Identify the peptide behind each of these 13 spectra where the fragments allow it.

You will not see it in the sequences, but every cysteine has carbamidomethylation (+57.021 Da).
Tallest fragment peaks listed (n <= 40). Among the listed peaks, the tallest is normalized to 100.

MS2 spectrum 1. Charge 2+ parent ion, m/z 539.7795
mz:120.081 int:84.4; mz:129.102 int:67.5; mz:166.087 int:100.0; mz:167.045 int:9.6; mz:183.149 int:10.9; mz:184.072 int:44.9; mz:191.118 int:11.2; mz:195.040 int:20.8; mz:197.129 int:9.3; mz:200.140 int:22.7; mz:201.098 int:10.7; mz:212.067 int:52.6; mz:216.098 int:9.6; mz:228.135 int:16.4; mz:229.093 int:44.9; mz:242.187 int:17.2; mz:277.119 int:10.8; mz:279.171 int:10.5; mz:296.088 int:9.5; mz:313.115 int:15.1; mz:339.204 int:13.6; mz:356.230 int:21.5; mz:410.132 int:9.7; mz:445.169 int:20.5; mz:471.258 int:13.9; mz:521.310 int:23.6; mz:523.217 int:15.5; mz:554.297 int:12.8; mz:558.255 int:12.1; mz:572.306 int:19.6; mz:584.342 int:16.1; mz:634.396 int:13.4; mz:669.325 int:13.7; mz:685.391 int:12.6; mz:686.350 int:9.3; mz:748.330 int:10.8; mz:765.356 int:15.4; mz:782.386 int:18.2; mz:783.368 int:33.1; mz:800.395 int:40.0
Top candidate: NNTDLKNIF
Probability correct: 0.90
Alternative assignments: nothing close
Mass error: -1.0 ppm | Share of listed intensity explained: 65%
Interpreted peaks:
  166.087 y1
  279.171 y2
  521.310 y4
  634.396 y5
  229.093 b2
  445.169 b4
  558.255 b5
  686.350 b6
  800.395 b7
  212.067 b2-NH3
  313.115 b3-NH3
  669.325 b6-NH3
  782.386 b7-H2O
  783.368 b7-NH3
  201.098 a2
  200.140 int NI-CO
  216.098 int NT
  228.135 int NI
  242.187 int LK
  356.230 int LKN
  471.258 int DLKN
  120.081 imm(F)

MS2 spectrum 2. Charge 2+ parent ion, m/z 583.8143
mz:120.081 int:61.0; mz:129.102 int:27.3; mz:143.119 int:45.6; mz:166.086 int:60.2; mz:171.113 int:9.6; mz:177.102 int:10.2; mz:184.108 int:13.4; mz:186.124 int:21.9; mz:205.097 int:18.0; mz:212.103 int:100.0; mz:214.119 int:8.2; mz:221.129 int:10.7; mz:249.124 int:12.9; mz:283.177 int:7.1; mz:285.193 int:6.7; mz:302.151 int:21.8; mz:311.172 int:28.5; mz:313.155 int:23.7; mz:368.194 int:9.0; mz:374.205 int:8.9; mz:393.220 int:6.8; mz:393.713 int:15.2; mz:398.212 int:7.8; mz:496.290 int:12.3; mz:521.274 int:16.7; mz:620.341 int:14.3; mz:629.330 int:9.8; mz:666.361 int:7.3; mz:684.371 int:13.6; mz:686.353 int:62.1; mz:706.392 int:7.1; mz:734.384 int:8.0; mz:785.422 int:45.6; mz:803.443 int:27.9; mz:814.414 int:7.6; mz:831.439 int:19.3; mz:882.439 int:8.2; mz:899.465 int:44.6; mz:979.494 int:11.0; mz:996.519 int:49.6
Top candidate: GLPNVGKSTFF
Probability correct: 0.99
Alternative assignments: nothing close
Mass error: +0.8 ppm | Share of listed intensity explained: 76% | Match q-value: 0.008 | Source protein: Obg-like ATPase 1 (ola-1, P91917)
Interpreted peaks:
  166.086 y1
  313.155 y2
  629.330 y5
  686.353 y6
  785.422 y7
  899.465 y8
  996.519 y9
  171.113 b2
  882.439 y8-NH3
  979.494 y9-NH3
  521.274 b6-NH3
  143.119 a2
  184.108 int PN-CO
  186.124 int GK
  212.103 int PN
  214.119 int NV
  221.129 int TF-CO
  249.124 int TF
  285.193 int VGK
  311.172 int PNV
  368.194 int PNVG
  374.205 int GKST
  496.290 int PNVGK
  120.081 imm(F)

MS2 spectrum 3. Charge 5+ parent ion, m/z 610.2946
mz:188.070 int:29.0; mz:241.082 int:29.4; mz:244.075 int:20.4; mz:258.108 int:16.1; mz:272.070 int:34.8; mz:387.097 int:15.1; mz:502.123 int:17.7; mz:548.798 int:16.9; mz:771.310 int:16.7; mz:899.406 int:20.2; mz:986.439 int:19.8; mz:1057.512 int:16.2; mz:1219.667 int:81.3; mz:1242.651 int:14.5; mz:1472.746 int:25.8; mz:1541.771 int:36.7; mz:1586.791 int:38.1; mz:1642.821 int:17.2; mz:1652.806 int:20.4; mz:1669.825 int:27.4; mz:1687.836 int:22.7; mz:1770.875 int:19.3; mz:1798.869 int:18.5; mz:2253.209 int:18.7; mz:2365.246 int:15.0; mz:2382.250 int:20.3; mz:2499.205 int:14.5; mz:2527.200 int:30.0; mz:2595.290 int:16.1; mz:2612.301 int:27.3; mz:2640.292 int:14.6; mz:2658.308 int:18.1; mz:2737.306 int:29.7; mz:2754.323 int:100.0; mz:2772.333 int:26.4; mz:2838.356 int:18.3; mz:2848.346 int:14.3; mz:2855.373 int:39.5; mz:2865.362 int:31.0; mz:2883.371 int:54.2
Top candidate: not identified

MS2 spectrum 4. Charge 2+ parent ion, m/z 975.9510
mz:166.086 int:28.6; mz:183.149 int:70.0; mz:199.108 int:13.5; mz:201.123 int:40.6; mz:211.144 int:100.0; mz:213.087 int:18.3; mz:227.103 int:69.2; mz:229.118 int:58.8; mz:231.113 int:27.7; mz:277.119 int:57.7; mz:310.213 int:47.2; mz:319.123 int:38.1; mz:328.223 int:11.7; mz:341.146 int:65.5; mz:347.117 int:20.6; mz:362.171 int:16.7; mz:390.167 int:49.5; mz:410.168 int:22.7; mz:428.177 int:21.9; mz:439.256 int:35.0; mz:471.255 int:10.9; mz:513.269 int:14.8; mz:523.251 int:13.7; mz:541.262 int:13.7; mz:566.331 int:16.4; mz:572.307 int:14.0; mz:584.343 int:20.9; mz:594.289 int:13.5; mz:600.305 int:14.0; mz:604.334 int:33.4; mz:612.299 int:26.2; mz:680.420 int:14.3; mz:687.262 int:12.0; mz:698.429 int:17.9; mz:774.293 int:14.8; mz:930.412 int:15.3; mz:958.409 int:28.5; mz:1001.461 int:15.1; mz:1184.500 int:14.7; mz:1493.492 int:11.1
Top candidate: CWPDQSLAPEYPIVEF
Probability correct: 0.90
Alternative assignments: nothing close
Mass error: +0.3 ppm | Share of listed intensity explained: 47% | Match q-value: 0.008 | Source protein: Multifunctional procollagen lysine hydroxylase and glycosyltransferase (let-268, Q20679)
Interpreted peaks:
  166.086 y1
  604.334 y5
  347.117 b2
  687.262 b5
  774.293 b6
  958.409 b8
  1184.500 b10
  277.119 y2-H2O
  319.123 a2
  930.412 a8
  310.213 int PIV
  341.146 int PDQ
  390.167 int PEY
  428.177 int PDQS
  439.256 int PIVE
  541.262 int PDQSL
  600.305 int PEYPI
  612.299 int PDQSLA

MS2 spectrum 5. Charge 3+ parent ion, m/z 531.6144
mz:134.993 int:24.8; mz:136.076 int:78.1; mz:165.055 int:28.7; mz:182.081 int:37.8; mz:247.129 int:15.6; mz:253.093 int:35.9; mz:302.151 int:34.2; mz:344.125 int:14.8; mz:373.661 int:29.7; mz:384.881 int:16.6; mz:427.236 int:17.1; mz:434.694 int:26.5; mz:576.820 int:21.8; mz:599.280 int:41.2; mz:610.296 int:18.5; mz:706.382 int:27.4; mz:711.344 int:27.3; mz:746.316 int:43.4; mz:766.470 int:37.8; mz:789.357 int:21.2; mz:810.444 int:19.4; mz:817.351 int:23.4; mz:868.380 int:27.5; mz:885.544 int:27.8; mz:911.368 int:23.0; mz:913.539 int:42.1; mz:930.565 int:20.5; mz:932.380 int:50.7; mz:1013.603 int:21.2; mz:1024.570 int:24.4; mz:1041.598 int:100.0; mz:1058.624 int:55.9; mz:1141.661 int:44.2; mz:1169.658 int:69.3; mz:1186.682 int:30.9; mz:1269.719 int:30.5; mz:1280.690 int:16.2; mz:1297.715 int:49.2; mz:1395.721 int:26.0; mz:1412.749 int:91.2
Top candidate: RKRVPEFQQQNY
Probability correct: 0.98
Alternative assignments: nothing close
Mass error: -0.3 ppm | Share of listed intensity explained: 45% | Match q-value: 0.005 | Source protein: phosphoglucomutase (alpha-D-glucose-1,6-bisphosphate-dependent) (pgm-1, Q21742)
Interpreted peaks:
  182.081 y1
  766.470 b6
  913.539 b7
  1041.598 b8
  1169.658 b9
  1297.715 b10
  706.382 b11++
  1024.570 b8-NH3
  576.820 b9-NH3++
  1280.690 b10-NH3
  885.544 a7
  1013.603 a8
  1141.661 a9
  1269.719 a10
  136.076 imm(Y)

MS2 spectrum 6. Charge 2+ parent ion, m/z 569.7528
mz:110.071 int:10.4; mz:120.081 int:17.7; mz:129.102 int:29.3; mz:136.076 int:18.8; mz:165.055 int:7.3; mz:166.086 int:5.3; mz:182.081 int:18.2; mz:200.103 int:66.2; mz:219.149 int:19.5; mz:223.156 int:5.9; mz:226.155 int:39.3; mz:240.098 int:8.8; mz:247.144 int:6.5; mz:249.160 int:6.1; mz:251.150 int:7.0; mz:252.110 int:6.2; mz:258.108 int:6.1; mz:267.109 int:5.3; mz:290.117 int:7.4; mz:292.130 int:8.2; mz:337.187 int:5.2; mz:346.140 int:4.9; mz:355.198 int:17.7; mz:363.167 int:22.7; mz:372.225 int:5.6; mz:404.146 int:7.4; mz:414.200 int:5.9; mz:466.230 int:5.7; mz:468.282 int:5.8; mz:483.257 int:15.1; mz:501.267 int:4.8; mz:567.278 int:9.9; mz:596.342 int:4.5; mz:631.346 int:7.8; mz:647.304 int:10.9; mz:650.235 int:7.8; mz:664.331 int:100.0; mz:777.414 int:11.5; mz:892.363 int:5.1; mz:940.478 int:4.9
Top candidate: VFIEHNCGY
Probability correct: 0.60
Alternative assignments: nothing close
Interpreted peaks:
  182.081 y1
  650.235 y5
  892.363 y7
  247.144 b2
  219.149 a2
  110.071 imm(H)
  120.081 imm(F)
  136.076 imm(Y)

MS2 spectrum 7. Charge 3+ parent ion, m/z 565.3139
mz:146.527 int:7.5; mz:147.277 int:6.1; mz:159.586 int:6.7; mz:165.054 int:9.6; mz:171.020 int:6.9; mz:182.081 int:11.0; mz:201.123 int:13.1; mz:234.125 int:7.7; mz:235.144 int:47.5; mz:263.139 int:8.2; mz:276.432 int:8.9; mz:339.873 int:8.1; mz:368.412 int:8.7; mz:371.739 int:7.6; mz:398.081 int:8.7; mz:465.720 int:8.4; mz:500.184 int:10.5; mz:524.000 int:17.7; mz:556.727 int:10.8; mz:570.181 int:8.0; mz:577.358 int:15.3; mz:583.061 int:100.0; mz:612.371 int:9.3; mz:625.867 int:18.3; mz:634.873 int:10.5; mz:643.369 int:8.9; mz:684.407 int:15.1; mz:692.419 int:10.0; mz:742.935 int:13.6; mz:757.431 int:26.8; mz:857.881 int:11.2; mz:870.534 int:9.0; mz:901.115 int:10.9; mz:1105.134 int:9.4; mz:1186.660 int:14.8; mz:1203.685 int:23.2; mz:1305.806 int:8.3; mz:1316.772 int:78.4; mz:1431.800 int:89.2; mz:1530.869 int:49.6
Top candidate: YVDLPRTIRGLVEY
Probability correct: 0.85
Alternative assignments: nothing close
Mass error: -0.0 ppm | Share of listed intensity explained: 48% | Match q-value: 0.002 | Source protein: DNA-directed RNA polymerase III subunit RPC3 (let-611, Q8IG67)
Interpreted peaks:
  182.081 y1
  1203.685 y10
  1316.772 y11
  1431.800 y12
  1530.869 y13
  263.139 b2
  692.419 b12++
  1186.660 y10-NH3
  757.431 y13-NH3++
  235.144 a2

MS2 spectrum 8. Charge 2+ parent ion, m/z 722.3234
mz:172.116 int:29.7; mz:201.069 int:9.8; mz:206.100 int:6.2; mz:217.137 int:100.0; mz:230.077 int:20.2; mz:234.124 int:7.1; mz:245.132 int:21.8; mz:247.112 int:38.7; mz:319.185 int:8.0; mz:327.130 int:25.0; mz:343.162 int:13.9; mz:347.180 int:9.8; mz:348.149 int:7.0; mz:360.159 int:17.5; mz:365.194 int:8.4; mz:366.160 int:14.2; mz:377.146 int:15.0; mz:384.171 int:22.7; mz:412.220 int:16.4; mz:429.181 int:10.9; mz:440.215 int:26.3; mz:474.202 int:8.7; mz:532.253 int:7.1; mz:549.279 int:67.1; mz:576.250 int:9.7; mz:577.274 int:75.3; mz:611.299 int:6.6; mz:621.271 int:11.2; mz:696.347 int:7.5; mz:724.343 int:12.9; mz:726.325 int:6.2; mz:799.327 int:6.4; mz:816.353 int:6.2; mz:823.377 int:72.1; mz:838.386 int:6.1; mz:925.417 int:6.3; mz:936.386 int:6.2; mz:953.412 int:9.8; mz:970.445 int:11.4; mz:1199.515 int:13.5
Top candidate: not identified

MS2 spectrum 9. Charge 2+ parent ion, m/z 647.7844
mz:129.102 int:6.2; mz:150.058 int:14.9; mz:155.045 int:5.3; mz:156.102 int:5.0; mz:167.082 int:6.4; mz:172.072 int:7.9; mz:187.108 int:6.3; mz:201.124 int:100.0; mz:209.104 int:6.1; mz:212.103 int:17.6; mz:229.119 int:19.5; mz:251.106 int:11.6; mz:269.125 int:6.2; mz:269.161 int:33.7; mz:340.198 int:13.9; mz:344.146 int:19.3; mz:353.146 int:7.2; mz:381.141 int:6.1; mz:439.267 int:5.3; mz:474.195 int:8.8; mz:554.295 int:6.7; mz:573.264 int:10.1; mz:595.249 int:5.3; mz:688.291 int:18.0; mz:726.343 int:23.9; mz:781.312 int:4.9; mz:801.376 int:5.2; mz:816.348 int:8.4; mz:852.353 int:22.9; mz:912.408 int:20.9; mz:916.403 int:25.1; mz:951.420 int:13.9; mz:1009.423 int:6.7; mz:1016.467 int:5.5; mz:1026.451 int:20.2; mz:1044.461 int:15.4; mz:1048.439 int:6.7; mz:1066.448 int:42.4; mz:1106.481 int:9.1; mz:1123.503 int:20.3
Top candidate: GNPNGEGDDVAHL
Probability correct: 0.99
Alternative assignments: nothing close
Mass error: -3.3 ppm | Share of listed intensity explained: 30% | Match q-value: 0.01 | Source protein: Carboxylesterase type B domain-containing protein (cest-25, Q9BL43)
Interpreted peaks:
  269.161 y2
  340.198 y3
  439.267 y4
  554.295 y5
  726.343 y7
  912.408 y9
  1026.451 y10
  1123.503 y11
  172.072 b2
  269.125 b3
  1009.423 y10-NH3
  1106.481 y11-NH3
  155.045 b2-NH3
Further peaks fit a co-eluting peptide: DIDVSRDDQTM (2+), giving y1 150.058, b2 229.119, y2 251.106, b3 344.146, b7 801.376, y7 852.353, b8 916.403, y8 951.420, b9 1044.461, y9 1066.448

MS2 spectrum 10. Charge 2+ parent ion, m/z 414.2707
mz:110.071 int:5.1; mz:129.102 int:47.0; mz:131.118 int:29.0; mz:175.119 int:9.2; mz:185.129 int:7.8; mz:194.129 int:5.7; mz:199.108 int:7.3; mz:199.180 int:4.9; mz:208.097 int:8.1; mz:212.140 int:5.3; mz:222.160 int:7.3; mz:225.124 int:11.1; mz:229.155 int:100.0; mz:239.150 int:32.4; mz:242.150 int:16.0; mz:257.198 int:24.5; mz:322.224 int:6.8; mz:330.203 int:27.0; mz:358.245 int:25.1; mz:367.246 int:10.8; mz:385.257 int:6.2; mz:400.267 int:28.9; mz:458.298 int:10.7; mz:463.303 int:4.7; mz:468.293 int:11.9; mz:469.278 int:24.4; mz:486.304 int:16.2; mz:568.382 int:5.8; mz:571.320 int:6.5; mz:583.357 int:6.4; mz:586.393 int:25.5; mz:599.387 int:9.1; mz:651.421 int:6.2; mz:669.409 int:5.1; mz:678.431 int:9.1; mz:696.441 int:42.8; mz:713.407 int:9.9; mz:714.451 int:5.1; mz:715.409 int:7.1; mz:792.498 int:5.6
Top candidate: IQKKTPL
Probability correct: 0.98
Alternative assignments: nothing close
Mass error: -1.0 ppm | Share of listed intensity explained: 54% | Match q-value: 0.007
Interpreted peaks:
  229.155 y2
  330.203 y3
  458.298 y4
  586.393 y5
  714.451 y6
  242.150 b2
  599.387 b5
  696.441 b6
  568.382 y5-H2O
  225.124 b2-NH3
  678.431 b6-H2O
  199.108 int TP
  257.198 int KK
  358.245 int KKT
  385.257 int QKK
  486.304 int QKKT

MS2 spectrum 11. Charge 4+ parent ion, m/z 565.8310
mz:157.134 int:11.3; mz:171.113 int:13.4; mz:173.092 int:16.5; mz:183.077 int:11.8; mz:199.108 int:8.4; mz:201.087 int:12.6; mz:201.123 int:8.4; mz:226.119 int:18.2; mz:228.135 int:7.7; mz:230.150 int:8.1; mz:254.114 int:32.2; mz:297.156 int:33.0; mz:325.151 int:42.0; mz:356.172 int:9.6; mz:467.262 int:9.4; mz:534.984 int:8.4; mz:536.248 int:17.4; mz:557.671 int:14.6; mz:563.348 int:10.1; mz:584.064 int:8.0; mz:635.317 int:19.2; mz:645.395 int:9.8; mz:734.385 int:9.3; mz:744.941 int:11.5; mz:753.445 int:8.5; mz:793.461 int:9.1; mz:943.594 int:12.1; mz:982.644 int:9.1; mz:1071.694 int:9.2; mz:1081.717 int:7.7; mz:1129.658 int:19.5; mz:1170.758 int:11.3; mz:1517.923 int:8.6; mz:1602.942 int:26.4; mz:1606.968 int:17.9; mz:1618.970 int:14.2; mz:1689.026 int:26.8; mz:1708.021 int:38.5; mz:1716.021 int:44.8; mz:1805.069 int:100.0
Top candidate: EAAALPTAEHVVKAVKKSLNIA
Probability correct: 0.90
Alternative assignments: nothing close
Mass error: -0.1 ppm | Share of listed intensity explained: 56% | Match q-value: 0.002 | Source protein: Pyruvate dehydrogenase E1 component subunit beta, mitochondrial (pdhb-1, O44451)
Interpreted peaks:
  645.395 y6
  943.594 y9
  1071.694 y10
  1170.758 y11
  1606.968 y15
  1708.021 y16
  1805.069 y17
  201.087 b2
  1517.923 y14-H2O
  183.077 b2-H2O
  254.114 b3-H2O
  325.151 b4-H2O
  173.092 a2
  171.113 int AV
  199.108 int PT
  201.123 int SL
  228.135 int LN
  536.248 int PTAEH
  635.317 int PTAEHV

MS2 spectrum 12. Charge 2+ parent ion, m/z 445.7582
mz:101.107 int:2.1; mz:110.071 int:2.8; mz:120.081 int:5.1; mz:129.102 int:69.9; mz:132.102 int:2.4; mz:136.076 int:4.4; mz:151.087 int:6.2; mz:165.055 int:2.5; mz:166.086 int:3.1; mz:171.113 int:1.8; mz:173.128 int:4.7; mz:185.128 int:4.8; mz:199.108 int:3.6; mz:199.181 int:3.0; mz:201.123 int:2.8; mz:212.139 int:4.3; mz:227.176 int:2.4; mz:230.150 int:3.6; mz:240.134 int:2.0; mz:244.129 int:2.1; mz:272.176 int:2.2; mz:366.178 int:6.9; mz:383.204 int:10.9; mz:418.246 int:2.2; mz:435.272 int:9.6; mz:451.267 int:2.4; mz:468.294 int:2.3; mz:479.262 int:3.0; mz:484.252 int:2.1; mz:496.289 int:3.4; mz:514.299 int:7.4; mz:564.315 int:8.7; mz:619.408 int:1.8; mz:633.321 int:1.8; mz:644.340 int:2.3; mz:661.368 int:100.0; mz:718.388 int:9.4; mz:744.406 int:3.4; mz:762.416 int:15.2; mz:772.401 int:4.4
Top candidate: no reliable match

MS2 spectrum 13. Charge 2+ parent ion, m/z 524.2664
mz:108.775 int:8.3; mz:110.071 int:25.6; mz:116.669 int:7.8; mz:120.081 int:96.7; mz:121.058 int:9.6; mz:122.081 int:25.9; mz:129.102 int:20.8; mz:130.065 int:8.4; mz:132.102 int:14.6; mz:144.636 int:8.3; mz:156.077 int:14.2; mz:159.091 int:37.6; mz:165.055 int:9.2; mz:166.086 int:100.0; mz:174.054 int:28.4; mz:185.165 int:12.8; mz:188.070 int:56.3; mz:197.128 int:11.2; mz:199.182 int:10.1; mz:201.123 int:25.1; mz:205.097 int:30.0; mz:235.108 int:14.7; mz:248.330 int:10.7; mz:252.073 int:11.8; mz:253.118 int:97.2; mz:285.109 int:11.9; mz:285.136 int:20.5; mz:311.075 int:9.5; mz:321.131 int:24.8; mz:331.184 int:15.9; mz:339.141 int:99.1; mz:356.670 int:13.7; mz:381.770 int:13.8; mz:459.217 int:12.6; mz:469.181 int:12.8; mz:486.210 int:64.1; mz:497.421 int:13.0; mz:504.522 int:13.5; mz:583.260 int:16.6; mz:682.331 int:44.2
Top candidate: SNHFPVLSF
Probability correct: 0.95
Alternative assignments: nothing close
Mass error: -0.3 ppm | Share of listed intensity explained: 60% | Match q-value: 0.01 | Source protein: Sulfhydryl oxidase (CELE_F35G2.1, Q20063)
Interpreted peaks:
  166.086 y1
  253.118 y2
  339.141 b3
  486.210 b4
  583.260 b5
  682.331 b6
  235.108 y2-H2O
  321.131 b3-H2O
  469.181 b4-NH3
  197.128 int PV
  201.123 int LS
  285.136 int HF
  110.071 imm(H)
  120.081 imm(F)

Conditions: Organism of origin: Caenorhabditis elegans. Protease: chymotrypsin.